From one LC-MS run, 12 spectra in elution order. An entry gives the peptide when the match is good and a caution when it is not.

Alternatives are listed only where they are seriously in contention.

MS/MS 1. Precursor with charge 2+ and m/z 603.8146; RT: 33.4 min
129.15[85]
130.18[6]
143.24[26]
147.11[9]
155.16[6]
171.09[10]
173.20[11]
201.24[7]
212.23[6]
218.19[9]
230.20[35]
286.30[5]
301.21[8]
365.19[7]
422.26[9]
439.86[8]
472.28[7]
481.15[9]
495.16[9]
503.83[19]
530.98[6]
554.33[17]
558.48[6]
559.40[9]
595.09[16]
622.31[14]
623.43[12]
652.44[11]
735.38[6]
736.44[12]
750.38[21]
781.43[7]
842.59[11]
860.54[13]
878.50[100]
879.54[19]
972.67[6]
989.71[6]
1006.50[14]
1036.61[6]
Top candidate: VTKPEAGHFAK with a sodium ion in place of a proton (+21.982 Da); the site is not settled
Match confidence: 90%
Other contenders: none close
Fragment annotation:
147.11 y1
218.19 y2
365.19 y3
559.40 y5
781.43 y7
878.50 y8
439.86 y8^2
1006.50 y9
503.83 y9^2
554.33 y10^2
842.59 b8
530.98 b10^2
129.15 y1-H2O
860.54 y8-H2O
972.67 b9-NH3
173.20 a2
301.21 a3
595.09 p-H2O^2
879.54 y8+i

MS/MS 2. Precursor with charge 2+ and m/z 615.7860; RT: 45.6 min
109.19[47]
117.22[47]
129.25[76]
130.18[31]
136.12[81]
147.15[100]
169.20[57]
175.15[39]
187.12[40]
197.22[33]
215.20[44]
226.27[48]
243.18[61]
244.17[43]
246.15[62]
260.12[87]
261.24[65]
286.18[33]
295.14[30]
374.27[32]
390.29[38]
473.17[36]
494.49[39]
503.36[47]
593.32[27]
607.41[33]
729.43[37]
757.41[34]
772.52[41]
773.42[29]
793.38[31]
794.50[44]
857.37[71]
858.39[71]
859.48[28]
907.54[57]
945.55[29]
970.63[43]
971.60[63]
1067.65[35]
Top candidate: VC[+57.0215]LTYAM[+15.9949]EAR selected as M+1
Match confidence: 99%
Other contenders: none close
Fragment annotation:
175.15 y1
246.15 y2
593.32 y5
857.37 y7
970.63 y8
260.12 b2
136.12 imm. Y

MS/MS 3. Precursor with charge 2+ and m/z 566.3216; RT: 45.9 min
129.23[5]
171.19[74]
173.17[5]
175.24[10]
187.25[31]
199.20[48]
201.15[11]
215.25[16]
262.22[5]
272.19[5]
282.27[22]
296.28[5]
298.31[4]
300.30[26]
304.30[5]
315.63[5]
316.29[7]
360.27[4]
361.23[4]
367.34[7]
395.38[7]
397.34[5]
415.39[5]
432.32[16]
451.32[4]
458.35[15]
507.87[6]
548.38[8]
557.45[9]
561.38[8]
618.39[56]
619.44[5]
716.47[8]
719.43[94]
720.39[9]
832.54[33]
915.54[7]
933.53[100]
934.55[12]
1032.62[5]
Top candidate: VVTLTGEAVSR
Match confidence: 99%
Other contenders: none close
Fragment annotation:
175.24 y1
262.22 y2
361.23 y3
432.32 y4
561.38 y5
618.39 y6
719.43 y7
360.27 y7^2
832.54 y8
933.53 y9
1032.62 y10
199.20 b2
300.30 b3
415.39 y4-NH3
915.54 y9-H2O
458.35 y9-H2O^2
507.87 y10-H2O^2
282.27 b3-H2O
395.38 b4-H2O
171.19 a2
557.45 p-H2O^2
619.44 y6+i
720.39 y7+i
934.55 y9+i

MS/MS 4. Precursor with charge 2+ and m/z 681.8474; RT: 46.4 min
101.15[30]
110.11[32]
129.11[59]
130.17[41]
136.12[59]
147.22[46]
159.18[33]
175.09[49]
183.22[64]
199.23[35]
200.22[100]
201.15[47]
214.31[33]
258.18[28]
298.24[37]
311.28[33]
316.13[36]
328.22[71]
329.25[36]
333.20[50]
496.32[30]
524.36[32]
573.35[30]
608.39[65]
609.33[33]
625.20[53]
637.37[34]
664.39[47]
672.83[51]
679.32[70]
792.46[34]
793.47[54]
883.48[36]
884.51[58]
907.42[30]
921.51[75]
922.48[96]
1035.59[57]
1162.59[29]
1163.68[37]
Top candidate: AQQIELASSVC[+57.0215]R selected as M+1
Match confidence: 99%
Other contenders: none close
Fragment annotation:
175.09 y1
608.39 y5
679.32 y6
792.46 y7
921.51 y8
1162.59 y10
200.22 b2
328.22 b3
183.22 b2-NH3
311.28 b3-NH3
672.83 p-H2O^2
609.33 y5+i

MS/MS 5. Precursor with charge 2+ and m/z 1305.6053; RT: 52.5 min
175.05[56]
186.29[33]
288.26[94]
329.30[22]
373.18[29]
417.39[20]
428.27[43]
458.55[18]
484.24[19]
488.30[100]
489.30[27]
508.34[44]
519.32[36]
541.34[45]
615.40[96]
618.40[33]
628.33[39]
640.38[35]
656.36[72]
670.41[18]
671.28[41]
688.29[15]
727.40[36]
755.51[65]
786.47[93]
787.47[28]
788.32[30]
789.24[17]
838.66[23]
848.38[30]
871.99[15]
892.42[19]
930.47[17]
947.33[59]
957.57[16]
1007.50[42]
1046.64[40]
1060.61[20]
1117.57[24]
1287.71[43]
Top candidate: TTK[+57.0215]MHVHDENNEC[+57.0215]GIGDVVEIR
Match confidence: 60%
Other contenders: [+57.0215]-TTKMHVHDENNEC[+57.0215]GIGDVVEIR (confidence 10%); anything else (confidence 30%)
These differ only in where the modification sits.
Fragment annotation for the leading candidate:
288.26 y2
417.39 y3
615.40 y5
787.47 y7
957.57 y9
1117.57 y10
1046.64 y18^2
519.32 b4
656.36 b5
755.51 b6
892.42 b7
1007.50 b8
628.33 a5
727.40 a6
175.05 y1 or a2

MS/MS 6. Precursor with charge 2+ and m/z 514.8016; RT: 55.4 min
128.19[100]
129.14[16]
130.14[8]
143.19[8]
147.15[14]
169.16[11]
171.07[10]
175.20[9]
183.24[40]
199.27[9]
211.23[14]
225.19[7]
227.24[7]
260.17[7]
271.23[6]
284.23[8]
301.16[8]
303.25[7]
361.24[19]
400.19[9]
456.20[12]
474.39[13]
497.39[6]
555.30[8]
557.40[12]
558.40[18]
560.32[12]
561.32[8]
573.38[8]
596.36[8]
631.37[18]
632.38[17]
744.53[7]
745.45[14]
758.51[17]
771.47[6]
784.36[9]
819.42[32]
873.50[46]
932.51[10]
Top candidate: [+42.0106]-IDGQVITIK
Match confidence: 90%
Other contenders: none close
Fragment annotation:
147.15 y1
260.17 y2
361.24 y3
474.39 y4
573.38 y5
758.51 y7
873.50 y8
271.23 b2
456.20 b4
555.30 b5
128.19 a1

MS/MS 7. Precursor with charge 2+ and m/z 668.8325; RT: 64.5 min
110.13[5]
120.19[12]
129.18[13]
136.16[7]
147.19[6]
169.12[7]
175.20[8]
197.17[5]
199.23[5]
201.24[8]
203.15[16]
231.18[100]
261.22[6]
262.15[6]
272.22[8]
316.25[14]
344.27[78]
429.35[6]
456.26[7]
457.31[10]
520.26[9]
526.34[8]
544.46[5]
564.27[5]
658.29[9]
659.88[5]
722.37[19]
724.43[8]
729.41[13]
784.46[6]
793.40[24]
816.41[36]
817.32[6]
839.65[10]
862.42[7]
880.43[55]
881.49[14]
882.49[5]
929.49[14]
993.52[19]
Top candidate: [+26.0157]-FGLLSASDM[+15.9949]TPR
Match confidence: 90%
Other contenders: none close
Fragment annotation:
175.20 y1
272.22 y2
520.26 y4
722.37 y6
793.40 y7
880.43 y8
993.52 y9
231.18 b2
344.27 b3
457.31 b4
544.46 b5
862.42 y8-H2O
526.34 b5-H2O
203.15 a2
316.25 a3
429.35 a4
659.88 p-H2O^2
120.19 imm. F
881.49 y8+i

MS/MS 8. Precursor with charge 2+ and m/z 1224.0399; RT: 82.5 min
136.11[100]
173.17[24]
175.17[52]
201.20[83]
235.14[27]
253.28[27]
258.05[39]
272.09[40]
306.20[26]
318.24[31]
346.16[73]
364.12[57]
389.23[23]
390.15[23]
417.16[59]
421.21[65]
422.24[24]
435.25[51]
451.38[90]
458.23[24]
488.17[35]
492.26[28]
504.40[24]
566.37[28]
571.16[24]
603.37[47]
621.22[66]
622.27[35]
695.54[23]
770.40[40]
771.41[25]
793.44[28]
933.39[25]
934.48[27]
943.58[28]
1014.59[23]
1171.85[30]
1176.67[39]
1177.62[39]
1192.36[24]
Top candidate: EAYAADITYGTN[+0.9840]NEYGFDYLR
Match confidence: 50%
Other contenders: EAYAADITYGTNN[+0.9840]EYGFDYLR (confidence 25%); EAYAADITYGTNNEYGFDYLR selected as M+1 (confidence 15%)
Fragment annotation for the leading candidate:
175.17 y1
451.38 y3
566.37 y4
770.40 y6
933.39 y7
1176.67 y9
201.20 b2
364.12 b3
435.25 b4
621.22 b6
346.16 b3-H2O
417.16 b4-H2O
603.37 b6-H2O
173.17 a2
136.11 imm. Y
622.27 b6+i
771.41 y6+i

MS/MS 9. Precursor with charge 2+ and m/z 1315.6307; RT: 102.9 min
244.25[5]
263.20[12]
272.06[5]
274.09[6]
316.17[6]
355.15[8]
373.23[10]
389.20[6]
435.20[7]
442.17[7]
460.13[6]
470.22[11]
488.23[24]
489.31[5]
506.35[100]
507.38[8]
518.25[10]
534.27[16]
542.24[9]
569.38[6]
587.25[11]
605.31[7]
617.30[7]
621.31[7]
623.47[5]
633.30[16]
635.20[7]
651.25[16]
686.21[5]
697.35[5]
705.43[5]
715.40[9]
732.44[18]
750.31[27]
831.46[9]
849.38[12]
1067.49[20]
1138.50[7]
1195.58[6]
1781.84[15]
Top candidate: DTN[+0.9840]GVYVVPAFTGLGAPYWDPYAR
Match confidence: 85%
Other contenders: anything else (confidence 15%)
Fragment annotation:
506.35 y4
621.31 y5
1067.49 y8
1138.50 y9
1195.58 y10
1781.84 y16
389.20 b4
488.23 b5
651.25 b6
750.31 b7
849.38 b8
470.22 b5-H2O
633.30 b6-H2O
732.44 b7-H2O
831.46 b8-H2O
460.13 a5
507.38 y4+i

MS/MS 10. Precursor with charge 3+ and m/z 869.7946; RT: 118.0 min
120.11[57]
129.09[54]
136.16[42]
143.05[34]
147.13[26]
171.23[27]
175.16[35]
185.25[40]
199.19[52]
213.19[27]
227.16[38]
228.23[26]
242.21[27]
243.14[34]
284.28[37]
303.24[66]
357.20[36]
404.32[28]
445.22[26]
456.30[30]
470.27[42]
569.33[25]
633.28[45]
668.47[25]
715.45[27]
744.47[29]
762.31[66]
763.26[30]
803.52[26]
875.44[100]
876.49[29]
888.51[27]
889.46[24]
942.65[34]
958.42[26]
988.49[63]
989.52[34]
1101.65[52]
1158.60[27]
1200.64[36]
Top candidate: ILSGVFDGVTTGTSIGLLIENTDQR selected as M+1
Match confidence: 99%
Other contenders: none close
Fragment annotation:
175.16 y1
303.24 y2
633.28 y5
762.31 y6
875.44 y7
988.49 y8
1101.65 y9
1158.60 y10
227.16 b2
470.27 b5
888.51 b9
668.47 b14^2
744.47 b16-H2O^2
199.19 a2
120.11 imm. F
763.26 y6+i
876.49 y7+i

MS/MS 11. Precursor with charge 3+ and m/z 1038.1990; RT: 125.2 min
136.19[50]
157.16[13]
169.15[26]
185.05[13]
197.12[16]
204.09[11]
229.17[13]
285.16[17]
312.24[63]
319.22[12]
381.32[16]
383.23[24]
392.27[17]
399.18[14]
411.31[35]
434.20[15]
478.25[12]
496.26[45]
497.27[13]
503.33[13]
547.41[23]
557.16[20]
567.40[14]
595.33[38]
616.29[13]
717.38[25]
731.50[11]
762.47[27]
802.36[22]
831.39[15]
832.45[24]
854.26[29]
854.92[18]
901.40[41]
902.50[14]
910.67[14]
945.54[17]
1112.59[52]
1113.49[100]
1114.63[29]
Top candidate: GVQAM[+15.9949]LDAVIDYLPSPVDVPAIN[+0.9840]GILDDGK
Match confidence: 95%
Other contenders: none close
Fragment annotation:
204.09 y2
319.22 y3
434.20 y4
547.41 y5
717.38 y7
832.45 y8
945.54 y9
1113.49 y11
762.47 y15^2
854.26 y17^2
157.16 b2
285.16 b3
503.33 b5
616.29 b6
802.36 b8
901.40 b9
1112.59 b11-NH3
136.19 imm. Y
902.50 b9+i
1114.63 y11+i

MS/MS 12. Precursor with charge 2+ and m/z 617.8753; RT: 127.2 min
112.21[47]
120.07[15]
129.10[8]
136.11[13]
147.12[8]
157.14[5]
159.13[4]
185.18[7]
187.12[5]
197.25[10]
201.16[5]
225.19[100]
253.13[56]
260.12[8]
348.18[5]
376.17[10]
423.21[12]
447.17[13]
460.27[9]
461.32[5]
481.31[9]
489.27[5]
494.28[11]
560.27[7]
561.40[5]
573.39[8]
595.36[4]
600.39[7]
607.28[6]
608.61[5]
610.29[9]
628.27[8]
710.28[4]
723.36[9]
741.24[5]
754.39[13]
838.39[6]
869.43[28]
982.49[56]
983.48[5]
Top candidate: [+26.0157]-ILIDFIAYLK
Match confidence: 70%
Other contenders: anything else (confidence 30%)
Fragment annotation:
147.12 y1
260.12 y2
423.21 y3
494.28 y4
607.28 y5
754.39 y6
869.43 y7
982.49 y8
253.13 b2
481.31 b4
628.27 b5
129.10 y1-H2O
348.18 b3-H2O
610.29 b5-H2O
723.36 b6-H2O
112.21 a1
225.19 a2
600.39 a5
120.07 imm. F
136.11 imm. Y
983.48 y8+i

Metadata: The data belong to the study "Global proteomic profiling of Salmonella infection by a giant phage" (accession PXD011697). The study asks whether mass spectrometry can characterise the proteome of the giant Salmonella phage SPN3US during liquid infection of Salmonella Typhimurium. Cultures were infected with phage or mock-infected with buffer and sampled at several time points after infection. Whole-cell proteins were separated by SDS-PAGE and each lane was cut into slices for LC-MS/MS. Conditions of this sample: organism: Salmonella enterica serovar Typhimurium; material: cells; medium: M9CA medium with glucose. The peptides come from proteins digested with trypsin. Measured on Orbitrap Fusion Lumos. Fragments were measured at unit resolution, so match them within 0.5 m/z.